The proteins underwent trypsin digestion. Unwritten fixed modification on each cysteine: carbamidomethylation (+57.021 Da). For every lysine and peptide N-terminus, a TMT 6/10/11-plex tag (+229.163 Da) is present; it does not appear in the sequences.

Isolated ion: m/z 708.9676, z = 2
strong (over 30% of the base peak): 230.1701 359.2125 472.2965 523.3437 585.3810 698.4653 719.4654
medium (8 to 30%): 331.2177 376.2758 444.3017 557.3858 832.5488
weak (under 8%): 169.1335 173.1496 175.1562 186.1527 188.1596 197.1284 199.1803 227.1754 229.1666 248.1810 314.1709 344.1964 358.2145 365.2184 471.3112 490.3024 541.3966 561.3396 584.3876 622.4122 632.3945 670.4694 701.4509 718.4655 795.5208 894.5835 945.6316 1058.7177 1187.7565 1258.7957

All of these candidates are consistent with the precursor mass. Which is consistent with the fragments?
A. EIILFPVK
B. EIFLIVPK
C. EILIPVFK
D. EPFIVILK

Answer C: EILIPVFK. b and y ions that find a matching peak: 9 for A, 5 for B, 13 for C and 3 for D.

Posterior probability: 0.99
Assignments: 376.2758 y1, 523.3437 y2, 622.4122 y3, 719.4654 y4, 832.5488 y5, 945.6316 y6, 1058.7177 y7, 359.2125 b1, 472.2965 b2, 585.3810 b3, 698.4653 b4, 795.5208 b5, 894.5835 b6, 701.4509 y4-18, 331.2177 a1, 444.3017 a2, 557.3858 a3, 670.4694 a4, 169.1335 internal PV-28, 197.1284 internal PV, 199.1803 internal IL-28, 227.1754 internal IL, 344.1964 internal PVF, 230.1701 intact tag